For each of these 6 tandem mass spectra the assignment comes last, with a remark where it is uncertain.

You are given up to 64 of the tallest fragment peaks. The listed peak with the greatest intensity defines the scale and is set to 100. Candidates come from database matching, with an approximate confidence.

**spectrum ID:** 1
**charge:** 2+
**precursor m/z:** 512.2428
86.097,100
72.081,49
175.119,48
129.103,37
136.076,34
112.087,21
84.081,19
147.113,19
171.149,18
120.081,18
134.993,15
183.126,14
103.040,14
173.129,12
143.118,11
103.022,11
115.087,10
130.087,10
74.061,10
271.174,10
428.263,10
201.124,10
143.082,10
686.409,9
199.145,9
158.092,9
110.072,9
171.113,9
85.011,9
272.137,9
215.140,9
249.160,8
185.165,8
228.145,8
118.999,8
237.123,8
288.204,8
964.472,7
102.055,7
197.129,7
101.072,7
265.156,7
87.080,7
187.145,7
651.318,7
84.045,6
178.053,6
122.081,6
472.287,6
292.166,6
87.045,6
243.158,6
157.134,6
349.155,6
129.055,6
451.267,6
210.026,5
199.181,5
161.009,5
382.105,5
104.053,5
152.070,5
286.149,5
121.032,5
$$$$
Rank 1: unassigned

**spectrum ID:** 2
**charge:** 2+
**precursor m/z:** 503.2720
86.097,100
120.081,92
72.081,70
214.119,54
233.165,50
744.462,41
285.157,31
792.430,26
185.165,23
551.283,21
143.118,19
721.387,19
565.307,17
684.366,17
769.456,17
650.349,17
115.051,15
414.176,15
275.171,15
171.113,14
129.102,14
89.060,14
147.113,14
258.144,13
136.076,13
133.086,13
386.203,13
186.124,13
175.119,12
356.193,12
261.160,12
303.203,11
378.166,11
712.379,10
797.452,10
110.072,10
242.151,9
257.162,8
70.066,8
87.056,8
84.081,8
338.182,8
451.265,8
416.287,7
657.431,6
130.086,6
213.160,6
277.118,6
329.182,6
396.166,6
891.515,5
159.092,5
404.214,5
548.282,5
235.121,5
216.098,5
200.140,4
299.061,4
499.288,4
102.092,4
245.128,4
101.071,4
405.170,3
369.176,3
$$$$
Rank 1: unidentified

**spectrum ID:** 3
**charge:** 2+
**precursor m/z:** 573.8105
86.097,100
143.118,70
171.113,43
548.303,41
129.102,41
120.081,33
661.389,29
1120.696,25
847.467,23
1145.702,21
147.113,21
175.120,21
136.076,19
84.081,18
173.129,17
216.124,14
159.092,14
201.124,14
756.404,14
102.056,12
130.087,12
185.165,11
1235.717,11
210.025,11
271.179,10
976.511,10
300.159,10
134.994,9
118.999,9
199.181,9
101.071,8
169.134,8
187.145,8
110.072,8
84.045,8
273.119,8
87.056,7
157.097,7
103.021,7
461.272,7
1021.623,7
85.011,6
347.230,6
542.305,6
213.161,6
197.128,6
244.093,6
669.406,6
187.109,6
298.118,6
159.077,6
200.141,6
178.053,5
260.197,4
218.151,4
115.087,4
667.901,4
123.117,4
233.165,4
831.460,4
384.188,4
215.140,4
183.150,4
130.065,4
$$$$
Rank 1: not identified

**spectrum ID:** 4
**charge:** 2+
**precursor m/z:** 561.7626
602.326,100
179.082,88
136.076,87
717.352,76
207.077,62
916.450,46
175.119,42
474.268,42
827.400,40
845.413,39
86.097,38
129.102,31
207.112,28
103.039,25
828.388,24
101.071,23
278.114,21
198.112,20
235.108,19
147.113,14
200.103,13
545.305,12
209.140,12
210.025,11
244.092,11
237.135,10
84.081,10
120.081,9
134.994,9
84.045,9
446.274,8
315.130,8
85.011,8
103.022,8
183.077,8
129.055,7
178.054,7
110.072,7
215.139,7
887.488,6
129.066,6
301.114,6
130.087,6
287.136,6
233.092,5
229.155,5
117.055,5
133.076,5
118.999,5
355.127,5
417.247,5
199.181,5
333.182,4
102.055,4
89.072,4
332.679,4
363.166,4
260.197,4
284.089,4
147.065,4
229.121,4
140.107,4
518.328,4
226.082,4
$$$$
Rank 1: no reliable match

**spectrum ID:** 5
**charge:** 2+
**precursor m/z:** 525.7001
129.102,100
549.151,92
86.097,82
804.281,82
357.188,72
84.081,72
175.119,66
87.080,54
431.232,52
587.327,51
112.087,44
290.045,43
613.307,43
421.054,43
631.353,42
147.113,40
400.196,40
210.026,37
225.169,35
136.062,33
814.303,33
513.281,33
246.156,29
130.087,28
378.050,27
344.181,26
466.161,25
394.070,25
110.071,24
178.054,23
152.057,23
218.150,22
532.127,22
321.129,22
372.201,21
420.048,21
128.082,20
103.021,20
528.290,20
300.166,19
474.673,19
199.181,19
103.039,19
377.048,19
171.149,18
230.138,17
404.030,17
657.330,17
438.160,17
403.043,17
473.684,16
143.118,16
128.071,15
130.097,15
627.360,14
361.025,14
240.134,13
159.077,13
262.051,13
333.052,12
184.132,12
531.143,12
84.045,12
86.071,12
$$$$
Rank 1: not identified

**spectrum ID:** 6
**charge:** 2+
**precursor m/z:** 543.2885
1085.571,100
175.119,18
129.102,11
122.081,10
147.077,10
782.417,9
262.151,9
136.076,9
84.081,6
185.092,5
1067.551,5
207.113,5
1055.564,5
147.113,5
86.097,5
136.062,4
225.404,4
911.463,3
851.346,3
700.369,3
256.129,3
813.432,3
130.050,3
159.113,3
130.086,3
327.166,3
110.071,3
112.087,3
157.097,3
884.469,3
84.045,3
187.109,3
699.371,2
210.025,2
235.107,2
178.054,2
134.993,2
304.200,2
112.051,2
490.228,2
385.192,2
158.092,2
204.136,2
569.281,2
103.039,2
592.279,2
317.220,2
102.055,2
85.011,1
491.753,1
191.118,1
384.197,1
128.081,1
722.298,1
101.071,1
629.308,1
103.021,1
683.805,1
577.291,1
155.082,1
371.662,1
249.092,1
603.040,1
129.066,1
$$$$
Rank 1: SPAAIRGEER (85%); or something unlisted (15%)
Chemical formula: C44H76N16O16
Theoretical neutral mass: 1084.5625 Da
From protein: U1 SNP1-associating protein 1 (USA1, Q03714)
Taxon: Saccharomyces cerevisiae
Fragment assignments: 175.119 [y1], 490.228 [y4], 185.092 [b2], 256.129 [b3], 327.166 [b4], 782.417 [b8], 911.463 [b9], 158.092 [y1-17], 157.097 [a2], 1085.571 [precursor], 84.045 [imm(E-18)], 86.097 [imm(L/I)], 102.055 [imm(E)], 112.087 [imm(R-17)]

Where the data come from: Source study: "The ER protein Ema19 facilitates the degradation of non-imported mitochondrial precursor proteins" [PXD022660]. The study covers Chlamydomonas reinhardtii and Saccharomyces cerevisiae. The proteins underwent trypsin digestion. Which instrument? Q Exactive HF. Where isotope peaks gave a fragment's charge, it was converted to its singly charged m/z.